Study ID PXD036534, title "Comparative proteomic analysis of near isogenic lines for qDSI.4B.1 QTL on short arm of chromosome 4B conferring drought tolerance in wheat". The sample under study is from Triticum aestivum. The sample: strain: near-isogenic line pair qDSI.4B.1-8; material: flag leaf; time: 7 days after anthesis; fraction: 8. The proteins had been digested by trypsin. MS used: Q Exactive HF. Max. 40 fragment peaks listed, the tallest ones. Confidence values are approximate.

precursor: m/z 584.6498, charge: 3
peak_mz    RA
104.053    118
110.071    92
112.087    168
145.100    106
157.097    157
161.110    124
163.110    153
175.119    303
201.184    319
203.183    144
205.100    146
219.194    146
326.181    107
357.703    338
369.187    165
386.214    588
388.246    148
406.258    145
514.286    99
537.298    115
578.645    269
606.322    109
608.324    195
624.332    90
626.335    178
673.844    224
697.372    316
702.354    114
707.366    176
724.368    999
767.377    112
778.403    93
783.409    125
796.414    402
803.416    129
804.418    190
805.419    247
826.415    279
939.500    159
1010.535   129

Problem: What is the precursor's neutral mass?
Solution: 1750.928 Da, which is the difference m/z − 1.00728 multiplied by 3.

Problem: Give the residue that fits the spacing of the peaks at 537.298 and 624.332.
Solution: The step is 87.034; serine (S) has residue mass 87.032 and matches it.

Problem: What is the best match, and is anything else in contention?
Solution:
1) (itraq8)-TMSTALEATRPGGR (prob. 99%)

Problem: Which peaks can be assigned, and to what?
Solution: [(104.053, "imm(M)"), (112.087, "imm(R-NH3)"), (175.119, "y1"), (357.703, "y7^2"), (369.187, "y4-NH3"), (386.214, "y4"), (406.258, "b1"), (514.286, "y10^2"), (537.298, "b2"), (578.645, "precursor-H2O^3"), (606.322, "b3-H2O"), (608.324, "y12^2"), (624.332, "b3"), (626.335, "y6-NH3"), (673.844, "y13^2"), (697.372, "y7-NH3"), (707.366, "b4-H2O"), (778.403, "b5-H2O"), (796.414, "b5"), (826.415, "y8-NH3"), (939.500, "y9-NH3"), (1010.535, "y10-NH3")]